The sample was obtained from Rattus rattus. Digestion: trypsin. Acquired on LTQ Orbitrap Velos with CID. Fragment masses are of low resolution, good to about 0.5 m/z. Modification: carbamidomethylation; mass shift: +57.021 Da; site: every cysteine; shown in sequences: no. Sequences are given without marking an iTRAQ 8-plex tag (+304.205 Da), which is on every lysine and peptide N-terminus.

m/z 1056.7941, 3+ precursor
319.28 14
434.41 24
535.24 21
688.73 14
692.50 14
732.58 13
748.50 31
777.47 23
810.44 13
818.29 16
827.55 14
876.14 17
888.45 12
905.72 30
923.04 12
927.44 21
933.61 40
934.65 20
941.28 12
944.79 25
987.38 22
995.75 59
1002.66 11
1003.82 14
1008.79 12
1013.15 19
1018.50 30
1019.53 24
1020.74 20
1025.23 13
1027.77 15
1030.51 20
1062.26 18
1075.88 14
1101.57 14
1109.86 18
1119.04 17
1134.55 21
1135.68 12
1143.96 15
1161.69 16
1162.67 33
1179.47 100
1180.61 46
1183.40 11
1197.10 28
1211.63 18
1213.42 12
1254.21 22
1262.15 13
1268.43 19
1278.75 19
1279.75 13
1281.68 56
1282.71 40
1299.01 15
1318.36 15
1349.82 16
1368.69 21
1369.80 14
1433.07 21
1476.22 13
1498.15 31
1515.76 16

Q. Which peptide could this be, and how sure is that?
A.
1. ENSLGQNSFSM(ox)M(ox)NNVCNQNQDTGSR [99%]

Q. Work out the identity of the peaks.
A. 319.28 y3, 434.41 b1, 535.24 y5, 748.50 b4, 777.47 y7, 827.55 y14 2+, 888.45 y8-NH3, 905.72 y8, 933.61 b6, 934.65 b6 isotope, 944.79 y16 2+, 995.75 b15 2+, 1030.51 b7-NH3, 1075.88 b16 2+, 1134.55 b8, 1135.68 b8 isotope, 1179.47 y10, 1180.61 y10 isotope, 1278.75 y11, 1279.75 y11 isotope, 1281.68 b9, 1282.71 b9 isotope, 1368.69 b10, 1369.80 b10 isotope, 1515.76 b11

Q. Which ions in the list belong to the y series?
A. y3, y5, y7, y8, y10, y11, y14 and y16.

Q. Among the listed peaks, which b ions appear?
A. b1, b4, b6, b8, b9, b10, b11, b15 and b16.

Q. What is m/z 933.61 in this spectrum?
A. Peak m/z 933.61 -> b6: the first 6 residues (ENSLGQ), charge 1+.